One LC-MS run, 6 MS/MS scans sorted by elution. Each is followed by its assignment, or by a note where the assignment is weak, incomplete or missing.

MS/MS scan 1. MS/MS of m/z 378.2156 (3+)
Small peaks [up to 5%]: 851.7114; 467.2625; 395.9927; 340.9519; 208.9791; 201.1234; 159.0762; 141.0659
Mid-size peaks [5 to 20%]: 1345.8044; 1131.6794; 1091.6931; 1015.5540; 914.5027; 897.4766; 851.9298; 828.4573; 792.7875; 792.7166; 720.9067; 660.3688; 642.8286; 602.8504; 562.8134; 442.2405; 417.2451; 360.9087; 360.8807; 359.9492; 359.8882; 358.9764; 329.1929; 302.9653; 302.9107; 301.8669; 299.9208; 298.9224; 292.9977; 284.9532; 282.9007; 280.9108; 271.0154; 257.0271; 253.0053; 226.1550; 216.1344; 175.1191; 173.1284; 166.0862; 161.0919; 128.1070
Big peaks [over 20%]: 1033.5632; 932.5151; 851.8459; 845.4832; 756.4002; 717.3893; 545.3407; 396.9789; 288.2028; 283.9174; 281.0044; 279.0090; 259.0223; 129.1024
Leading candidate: VTSKGDKELR
Probability correct: 0.99
Other candidates: nothing close
Modified residues: none; Calculated mass: 1131.6248 Da; Taxon: Homo sapiens; Residues whose order the peaks leave open: none
Interpreted peaks:
mz,ion
173.1284,a_2
175.1191,y_1
201.1234,b_2
288.2028,y_2
417.2451,y_3
545.3407,y_4
660.3688,y_5
717.3893,y_6
828.4573,y_7-NH3
845.4832,y_7
914.5027,y_8-H2O
932.5151,y_8
1015.5540,y_9-H2O
1033.5632,y_9

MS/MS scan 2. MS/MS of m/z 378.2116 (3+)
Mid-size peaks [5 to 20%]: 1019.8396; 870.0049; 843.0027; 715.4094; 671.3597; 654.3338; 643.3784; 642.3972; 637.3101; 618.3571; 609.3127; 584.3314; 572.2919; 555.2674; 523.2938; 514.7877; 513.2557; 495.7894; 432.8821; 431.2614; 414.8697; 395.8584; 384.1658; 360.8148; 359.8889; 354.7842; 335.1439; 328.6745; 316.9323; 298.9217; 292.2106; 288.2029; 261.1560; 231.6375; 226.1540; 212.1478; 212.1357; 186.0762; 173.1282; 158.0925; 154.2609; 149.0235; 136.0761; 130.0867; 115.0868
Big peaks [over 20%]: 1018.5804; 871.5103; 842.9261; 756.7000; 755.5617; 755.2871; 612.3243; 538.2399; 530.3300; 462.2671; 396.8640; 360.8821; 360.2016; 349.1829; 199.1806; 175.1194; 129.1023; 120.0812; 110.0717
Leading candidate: NFRPGVLSSR
Probability correct: 0.99
Other candidates: nothing close
Modified residues: none; Calculated mass: 1131.6149 Da; Taxon: Homo sapiens; Residues whose order the peaks leave open: none
Interpreted peaks:
mz,ion
120.0812,imm. F
158.0925,y_1-NH3
175.1194,y_1
231.6375,y_4(2+)
349.1829,y_3
462.2671,y_4
555.2674,b_5-NH3
572.2919,b_5
618.3571,y_6
654.3338,b_6-NH3
671.3597,b_6
715.4094,y_7
871.5103,y_8
1018.5804,y_9

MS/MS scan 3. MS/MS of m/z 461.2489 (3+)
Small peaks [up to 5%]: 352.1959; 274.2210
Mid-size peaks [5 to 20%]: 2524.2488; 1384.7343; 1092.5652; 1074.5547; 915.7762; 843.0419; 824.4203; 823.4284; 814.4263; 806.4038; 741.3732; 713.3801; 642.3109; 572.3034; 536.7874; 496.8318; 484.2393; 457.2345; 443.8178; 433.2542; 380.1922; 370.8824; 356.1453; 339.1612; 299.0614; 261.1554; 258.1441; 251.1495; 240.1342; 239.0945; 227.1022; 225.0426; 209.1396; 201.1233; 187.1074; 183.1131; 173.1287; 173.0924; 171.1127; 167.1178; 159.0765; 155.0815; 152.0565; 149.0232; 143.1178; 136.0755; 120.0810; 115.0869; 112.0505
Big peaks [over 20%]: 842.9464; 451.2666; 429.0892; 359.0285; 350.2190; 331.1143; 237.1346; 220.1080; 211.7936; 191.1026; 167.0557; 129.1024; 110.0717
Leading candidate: VHLTPEEKSAVTA
Probability correct: 0.99
Other candidates: nothing close
Modified residues: none; Calculated mass: 1380.7249 Da; Taxon: Homo sapiens; Residues whose order the peaks leave open: V1-H2, P5-E7, K8-A10, T12-A13
Interpreted peaks:
mz,ion
110.0717,imm. H
173.0924,y_2-H2O
191.1026,y_2
209.1396,a_2
237.1346,b_2
240.1342,internal-SAV-H2O
258.1441,internal-SAV
350.2190,b_3
352.1959,internal-HLT
356.1453,internal-PEE
433.2542,b_4-H2O
451.2666,b_4
457.2345,y_9-H2O(2+)
484.2393,internal-PEEK
642.3109,internal-PEEKSA
806.4038,b_7
1074.5547,b_10-H2O
1092.5652,b_10

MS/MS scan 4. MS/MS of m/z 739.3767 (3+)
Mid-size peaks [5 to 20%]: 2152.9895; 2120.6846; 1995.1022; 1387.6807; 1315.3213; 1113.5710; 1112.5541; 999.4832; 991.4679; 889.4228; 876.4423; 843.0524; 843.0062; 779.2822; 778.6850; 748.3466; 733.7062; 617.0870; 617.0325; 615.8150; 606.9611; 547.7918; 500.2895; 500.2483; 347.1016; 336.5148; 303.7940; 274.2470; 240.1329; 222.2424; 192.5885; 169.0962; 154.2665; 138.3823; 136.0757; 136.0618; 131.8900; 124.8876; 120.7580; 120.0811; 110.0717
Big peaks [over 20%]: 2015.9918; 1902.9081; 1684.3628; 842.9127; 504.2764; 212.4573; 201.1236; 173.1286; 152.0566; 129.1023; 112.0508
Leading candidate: TVIDQNRDGIIDKEDLRDT
Probability correct: 0.90
Other candidates: nothing close
Modified residues: none; Calculated mass: 2215.1081 Da; Taxon: Homo sapiens; Residues whose order the peaks leave open: T1-V2, D4-G9, E14-D15, L16-T19
Interpreted peaks:
mz,ion
173.1286,a_2
201.1236,b_2
500.2483,b_9(2+)
504.2764,y_4
733.7062,p-NH3(3+)
748.3466,y_6
876.4423,y_7
991.4679,y_8
999.4832,b_9
1112.5541,b_10
1902.9081,y_16
2015.9918,y_17

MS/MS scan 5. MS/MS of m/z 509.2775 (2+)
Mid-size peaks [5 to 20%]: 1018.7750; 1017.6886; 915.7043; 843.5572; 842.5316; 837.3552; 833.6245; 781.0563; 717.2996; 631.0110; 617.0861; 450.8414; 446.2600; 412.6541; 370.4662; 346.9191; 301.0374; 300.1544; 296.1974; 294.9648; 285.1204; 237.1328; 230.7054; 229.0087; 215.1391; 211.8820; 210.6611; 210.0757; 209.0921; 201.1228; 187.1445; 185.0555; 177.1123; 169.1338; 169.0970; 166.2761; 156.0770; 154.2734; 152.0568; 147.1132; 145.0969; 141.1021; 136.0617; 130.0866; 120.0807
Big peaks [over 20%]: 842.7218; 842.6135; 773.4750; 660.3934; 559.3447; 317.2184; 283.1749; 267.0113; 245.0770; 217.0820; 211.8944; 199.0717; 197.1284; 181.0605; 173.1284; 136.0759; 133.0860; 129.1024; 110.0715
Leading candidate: no peptide assigned

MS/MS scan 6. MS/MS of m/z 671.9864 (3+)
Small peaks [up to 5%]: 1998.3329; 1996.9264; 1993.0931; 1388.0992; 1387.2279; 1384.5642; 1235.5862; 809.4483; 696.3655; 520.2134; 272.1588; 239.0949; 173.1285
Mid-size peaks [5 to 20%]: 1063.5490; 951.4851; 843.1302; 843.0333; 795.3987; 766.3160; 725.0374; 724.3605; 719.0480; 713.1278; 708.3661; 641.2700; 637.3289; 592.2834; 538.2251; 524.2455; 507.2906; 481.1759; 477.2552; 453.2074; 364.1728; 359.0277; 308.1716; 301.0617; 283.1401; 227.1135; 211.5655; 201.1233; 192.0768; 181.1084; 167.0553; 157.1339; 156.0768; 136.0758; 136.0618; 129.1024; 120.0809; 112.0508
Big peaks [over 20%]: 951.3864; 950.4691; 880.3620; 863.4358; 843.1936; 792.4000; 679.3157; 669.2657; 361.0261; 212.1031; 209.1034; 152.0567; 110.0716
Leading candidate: AHVDDMPNALSALSDLHAH
Probability correct: 0.99
Other candidates: nothing close
Modified residues: none; Calculated mass: 2012.9374 Da; Taxon: Homo sapiens; Residues whose order the peaks leave open: A1-H2
Interpreted peaks:
mz,ion
110.0716,imm. H
156.0768,y_1
173.1285,internal-LS-CO
181.1084,a_2
201.1233,internal-LS
209.1034,b_2
212.1031,b_4(2+)
227.1135,y_2
272.1588,internal-ALS
283.1401,internal-PNA
308.1716,b_3
364.1728,y_3
453.2074,internal-SDLH
477.2552,y_4
520.2134,b_5-H2O
538.2251,b_5
592.2834,y_5
641.2700,a_6
669.2657,b_6
679.3157,y_6
766.3160,b_7
792.4000,y_7
863.4358,y_8
880.3620,b_8
950.4691,y_9
1063.5490,y_10

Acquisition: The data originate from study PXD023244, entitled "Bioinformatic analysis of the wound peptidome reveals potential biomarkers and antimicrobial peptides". The sample was obtained from Homo sapiens. Recorded for this sample: material: wound fluid; method: Q Exactive HF-X, label free, data-dependent acquisition. Protease treatment was omitted before the peptides were measured.